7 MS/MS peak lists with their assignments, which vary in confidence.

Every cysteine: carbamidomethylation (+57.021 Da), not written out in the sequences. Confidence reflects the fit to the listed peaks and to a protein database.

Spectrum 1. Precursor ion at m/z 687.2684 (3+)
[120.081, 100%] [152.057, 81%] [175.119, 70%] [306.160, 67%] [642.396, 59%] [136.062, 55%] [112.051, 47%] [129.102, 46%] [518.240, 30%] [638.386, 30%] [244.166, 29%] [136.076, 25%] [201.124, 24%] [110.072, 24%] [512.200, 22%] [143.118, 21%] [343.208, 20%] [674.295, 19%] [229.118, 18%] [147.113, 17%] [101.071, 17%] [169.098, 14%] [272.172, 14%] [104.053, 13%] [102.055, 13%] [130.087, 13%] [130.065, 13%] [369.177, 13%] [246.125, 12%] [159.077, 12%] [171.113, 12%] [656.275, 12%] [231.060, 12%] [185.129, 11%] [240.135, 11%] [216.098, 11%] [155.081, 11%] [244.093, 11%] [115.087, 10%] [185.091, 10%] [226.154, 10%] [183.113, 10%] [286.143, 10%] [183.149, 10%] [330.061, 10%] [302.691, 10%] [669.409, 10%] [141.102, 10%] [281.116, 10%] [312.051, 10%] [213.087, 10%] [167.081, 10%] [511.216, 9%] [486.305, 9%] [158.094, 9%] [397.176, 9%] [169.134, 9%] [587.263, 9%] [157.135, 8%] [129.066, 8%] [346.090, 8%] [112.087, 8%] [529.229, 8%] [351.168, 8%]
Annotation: 175.119 -> y1 +R | 306.160 -> y2 +M | 518.240 -> y4 +PD | 244.093 -> b2 +QD | 529.229 -> b5 +GID | 158.094 -> y1-NH3 | 587.263 -> y5-H3PO4 | 674.295 -> y6-H3PO4 | 397.176 -> b4-NH3 | 511.216 -> b5-H2O | 512.200 -> b5-NH3 | 101.071 -> a1 | 216.098 -> a2 | 346.090 -> DDD internal | 104.053 -> Imm-M | 112.087 -> Imm-R-NH3
Proposed peptide: QDGIDMVLDDDASS[Phospho]PDMR
Conf.: good
Calculated monoisotopic mass: 2058.7912 Da; Explained intensity: 25%; Bond coverage: 5 of 17; Organism: Neurospora crassa; Measured neutral mass: 2058.783 Da

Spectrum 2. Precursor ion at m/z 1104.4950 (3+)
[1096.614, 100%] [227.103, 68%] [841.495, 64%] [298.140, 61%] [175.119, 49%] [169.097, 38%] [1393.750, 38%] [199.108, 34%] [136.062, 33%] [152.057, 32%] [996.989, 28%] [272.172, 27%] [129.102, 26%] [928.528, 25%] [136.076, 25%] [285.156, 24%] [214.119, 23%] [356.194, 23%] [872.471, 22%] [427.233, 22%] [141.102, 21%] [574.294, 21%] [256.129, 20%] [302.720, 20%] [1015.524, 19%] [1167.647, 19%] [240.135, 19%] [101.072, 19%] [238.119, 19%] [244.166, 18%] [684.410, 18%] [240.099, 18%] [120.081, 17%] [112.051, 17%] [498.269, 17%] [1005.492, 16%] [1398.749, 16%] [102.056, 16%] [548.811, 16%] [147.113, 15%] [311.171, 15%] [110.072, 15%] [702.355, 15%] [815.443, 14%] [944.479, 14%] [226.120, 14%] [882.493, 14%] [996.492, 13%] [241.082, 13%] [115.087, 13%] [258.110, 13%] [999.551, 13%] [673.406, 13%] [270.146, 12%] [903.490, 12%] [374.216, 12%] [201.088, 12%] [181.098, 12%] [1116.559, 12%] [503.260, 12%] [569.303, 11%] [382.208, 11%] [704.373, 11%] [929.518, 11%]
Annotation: 175.119 -> y1 +R | 673.406 -> y7 | 841.495 -> y9 +PA | 928.528 -> y10 +S | 999.551 -> y11 +A | 1096.614 -> y12 +P | 548.811 -> y12++ | 1167.647 -> y13 +A | 1393.750 -> y15 +PE | 311.171 -> b6++ | 704.373 -> b7-H3PO4 | 226.120 -> PAG internal | 238.119 -> PAS-H2O internal | 240.135 -> APA internal | 256.129 -> PAS internal | 298.140 -> PEA internal | 101.072 -> Imm-Q | 102.056 -> Imm-E | 110.072 -> Imm-H | 136.076 -> Imm-Y
Proposed peptide: GLELHAT[Phospho]GGSAS[Phospho]QEQYEPEAPASPAGGISALR
Conf.: speculative
Alternative assignments: GLELHATGGS[Phospho]AS[Phospho]QEQYEPEAPASPAGGISALR [speculative]; GLELHAT[Phospho]GGS[Phospho]ASQEQYEPEAPASPAGGISALR [speculative]; GLELHATGGS[Phospho]ASQEQY[Phospho]EPEAPASPAGGISALR [speculative]
Measured neutral mass: 3310.463 Da

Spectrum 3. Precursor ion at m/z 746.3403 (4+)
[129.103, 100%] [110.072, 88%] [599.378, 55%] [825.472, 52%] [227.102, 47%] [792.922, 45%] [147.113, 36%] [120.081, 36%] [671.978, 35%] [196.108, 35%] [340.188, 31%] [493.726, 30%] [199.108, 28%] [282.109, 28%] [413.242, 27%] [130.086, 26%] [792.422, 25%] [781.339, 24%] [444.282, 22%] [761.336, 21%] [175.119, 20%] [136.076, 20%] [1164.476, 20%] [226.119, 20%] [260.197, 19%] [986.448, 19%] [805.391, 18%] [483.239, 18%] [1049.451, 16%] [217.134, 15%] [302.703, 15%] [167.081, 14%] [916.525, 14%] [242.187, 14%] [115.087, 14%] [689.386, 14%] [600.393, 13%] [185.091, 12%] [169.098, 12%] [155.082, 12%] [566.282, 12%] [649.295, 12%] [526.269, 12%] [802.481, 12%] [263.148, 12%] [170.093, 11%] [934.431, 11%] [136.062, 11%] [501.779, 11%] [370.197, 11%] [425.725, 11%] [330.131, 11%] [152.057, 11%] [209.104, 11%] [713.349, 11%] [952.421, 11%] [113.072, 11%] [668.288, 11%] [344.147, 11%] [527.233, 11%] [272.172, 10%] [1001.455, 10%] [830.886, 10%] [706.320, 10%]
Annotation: 147.113 -> y1 +K | 260.197 -> y2 +L | 599.378 -> y5 +PEI | 825.472 -> y7 +PE | 413.242 -> y7++ | 196.108 -> b3++ +SFR | 649.295 -> b5 +EE | 706.320 -> b6 +G | 805.391 -> b7 +V | 934.431 -> b8 +E | 1049.451 -> b9 +D | 1164.476 -> b10 +D | 781.339 -> b14++ | 830.886 -> b15++ +V | 129.103 -> y1-H2O | 130.086 -> y1-NH3 | 242.187 -> y2-H2O | 340.188 -> PEI internal | 344.147 -> VED internal | 566.282 -> PEPEI internal | 120.081 -> Imm-F
Proposed peptide: SFREEGVEDDGPKDVTGT[Phospho]SAPEPEILK
Conf.: speculative
Alternative assignments: SFREEGVEDDGPKDVTGTS[Phospho]APEPEILK [speculative]; SFREEGVEDDGPKDVT[Phospho]GTSAPEPEILK [speculative]
Organism: Neurospora crassa; Measured neutral mass: 2981.332 Da

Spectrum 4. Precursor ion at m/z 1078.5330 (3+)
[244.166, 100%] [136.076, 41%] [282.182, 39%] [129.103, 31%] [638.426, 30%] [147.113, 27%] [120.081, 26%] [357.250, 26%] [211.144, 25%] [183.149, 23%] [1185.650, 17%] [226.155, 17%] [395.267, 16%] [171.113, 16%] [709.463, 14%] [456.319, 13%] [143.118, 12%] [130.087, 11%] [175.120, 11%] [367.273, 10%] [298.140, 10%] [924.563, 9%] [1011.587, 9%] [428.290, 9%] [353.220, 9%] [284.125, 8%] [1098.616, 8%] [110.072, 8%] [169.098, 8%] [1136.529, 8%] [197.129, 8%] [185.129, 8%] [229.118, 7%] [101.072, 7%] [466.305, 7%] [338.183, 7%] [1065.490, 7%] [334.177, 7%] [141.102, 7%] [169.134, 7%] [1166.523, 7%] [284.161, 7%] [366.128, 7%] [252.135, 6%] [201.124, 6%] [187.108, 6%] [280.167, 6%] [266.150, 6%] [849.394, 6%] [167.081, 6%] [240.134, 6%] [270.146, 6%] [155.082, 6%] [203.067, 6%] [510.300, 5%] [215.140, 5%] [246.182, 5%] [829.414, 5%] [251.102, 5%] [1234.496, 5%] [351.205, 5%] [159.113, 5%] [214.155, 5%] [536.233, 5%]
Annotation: 147.113 -> y1 +K | 244.166 -> y2 +P | 357.250 -> y3 +L | 428.290 -> y4 +A | 638.426 -> y6 +PL | 709.463 -> y7 +A | 1011.587 -> y10 +SSQ | 1098.616 -> y11 +S | 1185.650 -> y12 +S | 171.113 -> b2 +AV | 334.177 -> b3 +Y | 536.233 -> b5 +SD | 1234.496 -> b11 | 129.103 -> y1-H2O | 130.087 -> y1-NH3 | 226.155 -> y2-H2O | 1065.490 -> b10-H3PO4 | 1136.529 -> b11-H3PO4 | 143.118 -> a2 | 141.102 -> AP-CO internal | 159.113 -> SV-CO internal | 169.098 -> AP internal | 183.149 -> PI-CO internal | 185.129 -> IA internal | 187.108 -> SV internal | 197.129 -> TL-H2O internal | 201.124 -> LS internal | 203.067 -> SD internal | 211.144 -> PI internal | 215.140 -> TL internal | 229.118 -> LD internal | 251.102 -> YS internal | 282.182 -> PIA internal | 353.220 -> APLA internal | 366.128 -> YSD internal | 395.267 -> PIAL internal | 101.072 -> Imm-Q | 136.076 -> Imm-Y
Proposed peptide: AVYSDSYS[Phospho]PIALDSVVSTLSSSSQAPLALPK
Conf.: fair
Alternative assignments: AVYSDS[Phospho]YSPIALDSVVSTLSSSSQAPLALPK [speculative]
Organism: Neurospora crassa; Measured neutral mass: 3232.577 Da

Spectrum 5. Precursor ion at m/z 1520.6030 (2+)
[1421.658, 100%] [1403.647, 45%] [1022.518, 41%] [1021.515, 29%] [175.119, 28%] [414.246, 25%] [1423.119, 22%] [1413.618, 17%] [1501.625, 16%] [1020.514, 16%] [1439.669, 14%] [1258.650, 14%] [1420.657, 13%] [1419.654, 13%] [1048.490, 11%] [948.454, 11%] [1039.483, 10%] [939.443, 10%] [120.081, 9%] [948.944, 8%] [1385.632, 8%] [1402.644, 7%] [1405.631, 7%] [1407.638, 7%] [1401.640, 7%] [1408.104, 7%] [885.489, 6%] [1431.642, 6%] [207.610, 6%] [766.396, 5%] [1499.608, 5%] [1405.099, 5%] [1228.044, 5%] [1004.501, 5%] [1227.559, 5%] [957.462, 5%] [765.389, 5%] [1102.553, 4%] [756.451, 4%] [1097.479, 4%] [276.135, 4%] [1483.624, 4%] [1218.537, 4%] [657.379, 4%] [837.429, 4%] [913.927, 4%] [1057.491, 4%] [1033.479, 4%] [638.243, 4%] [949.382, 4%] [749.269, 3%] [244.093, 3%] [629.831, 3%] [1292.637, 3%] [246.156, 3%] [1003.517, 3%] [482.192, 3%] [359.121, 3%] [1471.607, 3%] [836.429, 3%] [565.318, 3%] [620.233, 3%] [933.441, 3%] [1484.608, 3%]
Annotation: 175.119 -> y1 +R | 246.156 -> y2 +A | 414.246 -> y4 +PA | 657.379 -> y6 +SR | 756.451 -> y7 +V | 885.489 -> y8 +E | 1258.650 -> y11 +PFE | 276.135 -> b2 +FQ | 749.269 -> b6 | 1407.638 -> y12-H2O | 1097.479 -> y20-H3PO4++ | 1471.607 -> p-H3PO4++ | 120.081 -> Imm-F
Proposed peptide: FQDNEDAEPS[Phospho]EGESS[Phospho]PFEEVSRPAAR
Conf.: tentative
Alternative assignments: FQDNEDAEPSEGES[Phospho]S[Phospho]PFEEVSRPAAR [tentative]
Organism: Neurospora crassa; Measured neutral mass: 3039.191 Da

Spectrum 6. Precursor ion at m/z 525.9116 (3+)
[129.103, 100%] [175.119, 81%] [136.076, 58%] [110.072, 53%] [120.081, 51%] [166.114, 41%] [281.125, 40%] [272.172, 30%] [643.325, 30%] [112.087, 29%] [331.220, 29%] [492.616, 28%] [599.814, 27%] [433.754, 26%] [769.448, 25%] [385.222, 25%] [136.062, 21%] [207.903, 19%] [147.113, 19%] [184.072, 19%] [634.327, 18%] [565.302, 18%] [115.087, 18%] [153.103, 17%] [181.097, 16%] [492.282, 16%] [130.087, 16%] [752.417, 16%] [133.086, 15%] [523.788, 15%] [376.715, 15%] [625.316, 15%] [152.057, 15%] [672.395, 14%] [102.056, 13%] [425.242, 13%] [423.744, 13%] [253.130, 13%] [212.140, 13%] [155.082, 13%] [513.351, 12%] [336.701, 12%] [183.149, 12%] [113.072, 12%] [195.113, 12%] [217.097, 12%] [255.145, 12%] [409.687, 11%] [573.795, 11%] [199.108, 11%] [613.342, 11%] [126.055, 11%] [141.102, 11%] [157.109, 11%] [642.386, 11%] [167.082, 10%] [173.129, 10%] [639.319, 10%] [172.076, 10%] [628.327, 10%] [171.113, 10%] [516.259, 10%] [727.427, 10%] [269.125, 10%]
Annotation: 175.119 -> y1 +R | 331.220 -> y2 +R | 166.114 -> y2++ | 423.744 -> y7++ | 523.788 -> y9++ +AE | 157.109 -> y1-H2O | 516.259 -> y4-NH3 | 199.108 -> b2-NH3 | 102.056 -> Imm-E | 112.087 -> Imm-R-NH3
Proposed peptide: KSS[Phospho]M[Oxidation]AESLLSDRR
Conf.: tentative
Alternative assignments: KS[Phospho]SM[Oxidation]AESLLSDRR [tentative]
Organism: Neurospora crassa; Measured neutral mass: 1574.713 Da

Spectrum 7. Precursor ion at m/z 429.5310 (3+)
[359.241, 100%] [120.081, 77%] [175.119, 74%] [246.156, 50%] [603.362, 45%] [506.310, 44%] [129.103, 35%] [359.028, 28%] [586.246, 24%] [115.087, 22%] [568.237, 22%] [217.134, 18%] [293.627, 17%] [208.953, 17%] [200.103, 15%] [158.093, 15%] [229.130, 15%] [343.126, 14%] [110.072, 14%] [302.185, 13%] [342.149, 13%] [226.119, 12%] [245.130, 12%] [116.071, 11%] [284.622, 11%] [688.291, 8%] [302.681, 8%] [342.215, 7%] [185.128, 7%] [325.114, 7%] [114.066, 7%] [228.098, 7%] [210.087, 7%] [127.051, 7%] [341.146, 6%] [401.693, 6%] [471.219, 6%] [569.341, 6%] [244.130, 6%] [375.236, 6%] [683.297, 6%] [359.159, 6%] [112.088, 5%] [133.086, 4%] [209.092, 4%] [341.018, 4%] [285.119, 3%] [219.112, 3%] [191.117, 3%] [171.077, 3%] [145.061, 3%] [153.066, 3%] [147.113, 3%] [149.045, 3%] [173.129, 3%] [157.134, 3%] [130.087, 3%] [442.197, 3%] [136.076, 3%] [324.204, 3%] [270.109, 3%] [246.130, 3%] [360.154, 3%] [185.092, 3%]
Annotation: 175.119 -> y1 +R | 246.156 -> y2 +A | 359.241 -> y3 +L | 506.310 -> y4 +F | 603.362 -> y5 +P | 302.185 -> y5++ | 158.093 -> y1-NH3 | 229.130 -> y2-NH3 | 342.215 -> y3-NH3 | 127.051 -> b2-H3PO4 | 228.098 -> b3-H3PO4 | 343.126 -> b4-H3PO4 | 471.219 -> b5-H3PO4 | 586.246 -> b6-H3PO4 | 293.627 -> b6-H3PO4++ | 683.297 -> b7-H3PO4 | 157.134 -> LA-CO internal | 185.128 -> LA internal | 217.134 -> PF-CO internal | 244.130 -> DK internal | 245.130 -> PF internal | 359.159 -> DKD internal | 360.154 -> DPF internal | 112.088 -> Imm-R-NH3 | 120.081 -> Imm-F
Proposed peptide: GS[Phospho]TDKDPFLAR
Conf.: fair
Alternative assignments: GST[Phospho]DKDPFLAR [speculative]
Organism: Neurospora crassa; Measured neutral mass: 1285.571 Da

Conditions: Taxon: Neurospora crassa. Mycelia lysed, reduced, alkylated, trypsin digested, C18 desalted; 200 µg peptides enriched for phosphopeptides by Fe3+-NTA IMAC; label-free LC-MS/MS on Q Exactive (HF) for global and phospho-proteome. enzyme=trypsin.